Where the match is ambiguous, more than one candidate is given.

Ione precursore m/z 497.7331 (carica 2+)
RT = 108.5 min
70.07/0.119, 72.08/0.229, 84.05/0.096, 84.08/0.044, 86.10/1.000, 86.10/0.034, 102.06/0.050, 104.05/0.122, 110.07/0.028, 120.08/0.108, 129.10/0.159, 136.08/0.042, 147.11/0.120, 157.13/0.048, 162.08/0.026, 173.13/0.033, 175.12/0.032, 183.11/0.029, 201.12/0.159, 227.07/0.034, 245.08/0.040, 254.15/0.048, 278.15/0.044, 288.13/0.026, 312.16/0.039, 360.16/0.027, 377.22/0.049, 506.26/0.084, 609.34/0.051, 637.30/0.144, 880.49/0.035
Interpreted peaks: 147.11 = y1 +K, 278.15 = y2 +M, 377.22 = y3 +V, 506.26 = y4 +E, 637.30 = y5 +M, 245.08 = b2 +ED, 129.10 = y1-H2O, 227.07 = b2-H2O, 102.06 = a1, 360.16 = internal-DIM, 72.08 = imm(V), 84.05 = imm(E-H2O), 84.08 = imm(K-NH3), 86.10 = imm(L/I), 104.05 = imm(M)
Interpretation: EDIMEVMK
Confidence: 99%
Elemental formula: C41H71N9O15S2
Theoretical neutral mass: 993.4511 Da
Precursor mass error: +0.5 ppm
Matched intensity: 72%
Bonds covered: 6 of 7
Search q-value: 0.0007
Protein match: assimilatory sulfite reductase (ferredoxin) (THAPSDRAFT_270365, B8BZI8)
Residues: 387-394
Observed mass: 993.452 Da
Order not fixed by the main ion series: E1-D2

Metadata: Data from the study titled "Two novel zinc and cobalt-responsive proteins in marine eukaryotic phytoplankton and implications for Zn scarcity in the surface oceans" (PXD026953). The peptides come from proteins digested with trypsin. Recorded on Q Exactive.